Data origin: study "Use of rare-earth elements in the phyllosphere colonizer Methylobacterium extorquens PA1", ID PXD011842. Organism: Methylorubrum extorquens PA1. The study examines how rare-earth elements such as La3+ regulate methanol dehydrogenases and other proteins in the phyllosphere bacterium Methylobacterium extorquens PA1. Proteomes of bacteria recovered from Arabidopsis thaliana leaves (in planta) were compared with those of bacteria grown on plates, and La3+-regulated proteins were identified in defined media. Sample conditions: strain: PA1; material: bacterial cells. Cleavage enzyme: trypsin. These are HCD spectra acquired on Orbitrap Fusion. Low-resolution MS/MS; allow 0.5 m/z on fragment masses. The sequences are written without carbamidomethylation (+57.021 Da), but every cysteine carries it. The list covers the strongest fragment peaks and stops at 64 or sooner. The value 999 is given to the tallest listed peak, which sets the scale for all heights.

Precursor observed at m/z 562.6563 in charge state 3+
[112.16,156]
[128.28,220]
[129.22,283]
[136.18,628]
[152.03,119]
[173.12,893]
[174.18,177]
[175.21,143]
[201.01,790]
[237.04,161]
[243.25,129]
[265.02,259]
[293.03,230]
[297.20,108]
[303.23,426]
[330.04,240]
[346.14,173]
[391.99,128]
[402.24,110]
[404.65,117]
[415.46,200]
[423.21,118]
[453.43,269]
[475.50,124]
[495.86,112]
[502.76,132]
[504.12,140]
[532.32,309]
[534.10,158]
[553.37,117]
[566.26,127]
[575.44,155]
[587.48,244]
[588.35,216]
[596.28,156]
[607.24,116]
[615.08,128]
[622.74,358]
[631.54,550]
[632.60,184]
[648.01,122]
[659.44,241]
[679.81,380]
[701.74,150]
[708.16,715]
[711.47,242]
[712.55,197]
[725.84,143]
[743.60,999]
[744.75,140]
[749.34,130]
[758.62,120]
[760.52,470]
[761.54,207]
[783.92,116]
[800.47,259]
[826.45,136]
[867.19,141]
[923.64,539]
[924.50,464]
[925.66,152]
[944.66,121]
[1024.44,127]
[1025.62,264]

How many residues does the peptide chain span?
Number of residues: 17.

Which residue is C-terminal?
Arginine [R].

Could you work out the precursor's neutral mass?
It is 1684.947 Da, since (m/z − 1.00728) × 3 gives that value.

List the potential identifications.
SLAGLATKDAVAGLDKR, probability 99%

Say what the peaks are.
  743.60 y_15++
  173.12 a_2+
  201.01 b_2+
  708.16 y_14++
  303.23 y_2+
  679.81 y_13++
  622.74 y_12++
  453.43 y_13+++
  587.48 y_11++
  659.44 y_6+
  415.46 y_8++
  596.28 b_7-H2O+
  944.66 y_9+
  758.62 y_7+